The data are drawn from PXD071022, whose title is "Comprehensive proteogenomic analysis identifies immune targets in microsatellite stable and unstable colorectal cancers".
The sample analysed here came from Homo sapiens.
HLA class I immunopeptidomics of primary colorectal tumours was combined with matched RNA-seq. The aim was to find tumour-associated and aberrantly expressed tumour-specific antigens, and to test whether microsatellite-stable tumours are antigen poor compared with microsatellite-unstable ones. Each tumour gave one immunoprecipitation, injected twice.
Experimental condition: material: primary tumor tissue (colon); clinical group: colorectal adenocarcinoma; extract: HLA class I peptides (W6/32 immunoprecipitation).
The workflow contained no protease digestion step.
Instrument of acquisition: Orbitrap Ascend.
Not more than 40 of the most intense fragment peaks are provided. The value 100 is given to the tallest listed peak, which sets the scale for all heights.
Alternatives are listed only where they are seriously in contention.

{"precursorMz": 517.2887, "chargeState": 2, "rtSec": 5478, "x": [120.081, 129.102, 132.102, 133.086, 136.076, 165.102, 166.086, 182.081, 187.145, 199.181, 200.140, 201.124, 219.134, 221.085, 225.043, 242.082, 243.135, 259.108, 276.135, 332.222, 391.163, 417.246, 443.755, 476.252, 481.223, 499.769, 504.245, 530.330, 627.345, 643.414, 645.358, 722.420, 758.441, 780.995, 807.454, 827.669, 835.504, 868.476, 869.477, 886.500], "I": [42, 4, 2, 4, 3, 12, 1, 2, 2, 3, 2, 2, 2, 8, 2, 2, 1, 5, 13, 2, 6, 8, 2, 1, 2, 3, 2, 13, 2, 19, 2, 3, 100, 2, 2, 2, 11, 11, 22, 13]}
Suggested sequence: FQDLIREL
Estimated probability: 0.99
Mods: none
Elemental formula: C47H76N12O14
Calculated mass: 1032.5604 Da
Bonds covered: 6 of 7
Organism: Homo sapiens
Labelled peaks: 120.08 is imm. F | 132.10 is y1+ | 243.14 is y2-H2O+ | 259.11 is b2-NH3+ | 276.14 is b2+ | 391.16 is b3+ | 417.25 is y3+ | 443.76 is y7++ | 476.25 is a4+ | 504.25 is b4+ | 530.33 is y4+ | 643.41 is y5+ | 758.44 is y6+ | 869.48 is y7-NH3+ | 886.50 is y7+